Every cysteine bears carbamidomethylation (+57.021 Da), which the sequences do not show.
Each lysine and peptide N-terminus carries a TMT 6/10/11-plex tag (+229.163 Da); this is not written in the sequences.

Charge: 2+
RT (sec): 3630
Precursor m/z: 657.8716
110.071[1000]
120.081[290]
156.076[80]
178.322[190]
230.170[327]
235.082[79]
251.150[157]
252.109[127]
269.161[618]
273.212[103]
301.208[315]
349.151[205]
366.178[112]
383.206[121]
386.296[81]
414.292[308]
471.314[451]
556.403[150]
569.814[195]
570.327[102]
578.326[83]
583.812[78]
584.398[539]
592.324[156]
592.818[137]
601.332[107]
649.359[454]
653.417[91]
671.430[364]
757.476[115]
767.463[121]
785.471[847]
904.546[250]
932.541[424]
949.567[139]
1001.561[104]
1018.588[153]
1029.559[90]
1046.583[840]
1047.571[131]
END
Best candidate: AIGISNFNHL
P(correct): 0.99
Mods: only the fixed ones; Calculated mass: 1313.7295 Da; Precursor error: -0.6 ppm; Share of listed intensity explained: 87%; Bond coverage: 9 of 9; Neutral mass: 1313.729 Da; Order not shown by the fragments: none
Peaks accounted for: 110.071 is H immonium; 785.471 is b6; 1046.583 is b8; 269.161 is y2; 584.398 is b4; 649.359 is prec-NH3 2+; 471.314 is b3; 932.541 is b7; 671.430 is b5; 230.170 is intact tag; 301.208 is b1; 414.292 is b2; 120.081 is F immonium; 904.546 is a7; 349.151 is SNF internal; 251.150 is y2-H2O; 592.324 is b9 2+; 1018.588 is a8; 556.403 is a4; 252.109 is NH internal; 767.463 is b6-H2O; 383.206 is y3; 757.476 is a6; 366.178 is y6 2+; 273.212 is a1; 653.417 is b5-H2O; 1029.559 is b8-NH3; 386.296 is a2; 583.812 is b9-NH3 2+

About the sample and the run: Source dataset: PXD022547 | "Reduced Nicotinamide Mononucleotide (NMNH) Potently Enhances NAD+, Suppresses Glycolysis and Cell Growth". The sample material stems from Homo sapiens. The sample: material: cultured cells. Proteolysis: trypsin. How were the spectra acquired? On Orbitrap Fusion Lumos, using HCD.